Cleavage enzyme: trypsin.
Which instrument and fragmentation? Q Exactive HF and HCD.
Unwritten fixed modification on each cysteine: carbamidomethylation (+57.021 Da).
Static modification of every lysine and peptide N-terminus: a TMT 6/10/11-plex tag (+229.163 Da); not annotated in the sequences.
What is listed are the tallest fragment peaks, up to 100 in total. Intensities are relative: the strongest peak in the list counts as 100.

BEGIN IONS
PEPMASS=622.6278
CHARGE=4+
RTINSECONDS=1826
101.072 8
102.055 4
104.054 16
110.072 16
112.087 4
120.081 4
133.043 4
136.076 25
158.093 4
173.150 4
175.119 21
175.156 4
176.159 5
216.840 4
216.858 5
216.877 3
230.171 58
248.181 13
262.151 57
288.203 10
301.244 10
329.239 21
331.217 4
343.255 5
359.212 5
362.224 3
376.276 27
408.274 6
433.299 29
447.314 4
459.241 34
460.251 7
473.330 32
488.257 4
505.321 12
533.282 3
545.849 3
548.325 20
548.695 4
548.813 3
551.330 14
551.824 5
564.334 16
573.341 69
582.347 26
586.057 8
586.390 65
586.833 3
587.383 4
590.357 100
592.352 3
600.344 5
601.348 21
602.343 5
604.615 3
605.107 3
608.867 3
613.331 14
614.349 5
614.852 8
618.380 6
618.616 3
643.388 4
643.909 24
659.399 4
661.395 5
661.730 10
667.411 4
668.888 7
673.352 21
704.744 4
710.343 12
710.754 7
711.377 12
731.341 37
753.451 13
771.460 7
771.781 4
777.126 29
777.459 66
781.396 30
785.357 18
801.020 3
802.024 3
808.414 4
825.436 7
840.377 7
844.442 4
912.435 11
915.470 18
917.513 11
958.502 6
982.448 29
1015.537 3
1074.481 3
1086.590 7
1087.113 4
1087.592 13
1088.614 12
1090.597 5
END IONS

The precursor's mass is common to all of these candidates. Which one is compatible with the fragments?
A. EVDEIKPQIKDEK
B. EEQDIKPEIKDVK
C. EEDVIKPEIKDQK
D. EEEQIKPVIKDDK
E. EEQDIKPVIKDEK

E, peptide EEQDIKPVIKDEK. Number of matched b and y ions: 6 for A, 11 for B, 5 for C, 5 for D and 13 for E.

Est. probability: 0.99
Identified fragments:
- 101.072: immonium Q
- 102.055: immonium E
- 230.171: whole tag
- 331.217: a1
- 359.212: b1
- 376.276: y1
- 488.257: b2
- 505.321: y2
- 545.849: y5^2
- 548.695: y8^3
- 586.390: y9^3
- 601.348: b6^2
- 602.343: y3-18
- 643.909: y7^2
- 661.730: b11^3
- 667.411: y11^3
- 704.744: b12^3
- 731.341: b4